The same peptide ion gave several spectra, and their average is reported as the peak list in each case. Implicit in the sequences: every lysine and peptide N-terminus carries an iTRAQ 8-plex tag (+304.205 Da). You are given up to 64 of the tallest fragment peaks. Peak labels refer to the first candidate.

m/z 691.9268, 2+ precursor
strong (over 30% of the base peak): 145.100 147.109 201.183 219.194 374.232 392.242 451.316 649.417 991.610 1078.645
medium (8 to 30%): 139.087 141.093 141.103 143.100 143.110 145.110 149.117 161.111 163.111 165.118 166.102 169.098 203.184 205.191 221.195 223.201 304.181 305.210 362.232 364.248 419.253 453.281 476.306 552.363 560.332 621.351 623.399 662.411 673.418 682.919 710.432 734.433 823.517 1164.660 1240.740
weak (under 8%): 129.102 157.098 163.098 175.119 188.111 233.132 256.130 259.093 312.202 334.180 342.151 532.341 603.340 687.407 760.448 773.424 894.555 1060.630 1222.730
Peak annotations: 451.316 y1+ +K; 552.363 y2+ +T; 623.399 y3+ +A; 710.432 y4+ +S; 823.517 y5+ +I; 894.555 y6+ +A; 991.610 y7+ +P; 392.242 b1+ +S; 560.332 b3+ +PA; 673.418 b4+ +I; 760.448 b5+ +S; 364.248 a1+; 532.341 a3+; 682.919 p-H2O++; 305.210 intact tag
Call: SPAISATK
Est. probability: 99%
PTMs: only the fixed ones; Elemental formula: C47[13C]14H107N15[15N]2O18; Calculated monoisotopic mass: 1381.8390 Da; Intensity explained: 27%; Cleavages seen: 7 of 7; Protein match: 3-oxoacyl-[acyl-carrier-protein] synthase 1 (fabB, P0A953); Position in protein: 321-328; Species: Escherichia coli; Order not fixed by the main ion series: none

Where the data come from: Sample origin: Escherichia coli. The spectra were recorded with HCD fragmentation.